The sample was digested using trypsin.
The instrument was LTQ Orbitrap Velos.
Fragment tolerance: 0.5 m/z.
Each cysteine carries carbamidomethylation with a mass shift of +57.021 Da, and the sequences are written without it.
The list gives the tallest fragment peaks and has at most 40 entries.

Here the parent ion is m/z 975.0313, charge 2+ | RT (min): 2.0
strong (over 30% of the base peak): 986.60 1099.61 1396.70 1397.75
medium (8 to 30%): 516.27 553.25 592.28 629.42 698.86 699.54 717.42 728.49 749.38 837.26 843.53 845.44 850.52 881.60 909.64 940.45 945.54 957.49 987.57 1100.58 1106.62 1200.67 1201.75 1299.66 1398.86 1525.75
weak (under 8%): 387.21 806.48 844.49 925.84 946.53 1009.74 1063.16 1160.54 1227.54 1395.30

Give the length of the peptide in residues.
Residue count: 16.

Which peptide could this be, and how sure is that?
LYFEPVTLE(+14.02)DVLEIVR, 90%

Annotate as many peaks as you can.
387.21 -> y3 +IVR, 516.27 -> y4 +E, 629.42 -> y5 +L, 728.49 -> y6 +V, 843.53 -> y7 +D, 986.60 -> y8 +E(+14.02), 1099.61 -> y9 +L, 1200.67 -> y10 +T, 1299.66 -> y11 +V, 1396.70 -> y12 +P, 698.86 -> y12(2+), 1525.75 -> y13 +E, 837.26 -> y14(2+) +F, 553.25 -> b4, 749.38 -> b6 +PV, 850.52 -> b7 +T, 1106.62 -> b9 +LE(+14.02), 909.64 -> y15-H2O(2+), 945.54 -> b8-H2O, 844.49 -> y7 13C, 987.57 -> y8 13C, 1100.58 -> y9 13C, 1201.75 -> y10 13C, 1397.75 -> y12 13C

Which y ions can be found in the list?
y3, y4, y5, y6, y7, y8, y9, y10, y11, y12, y13 and y14.

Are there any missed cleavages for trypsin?
Count: 0.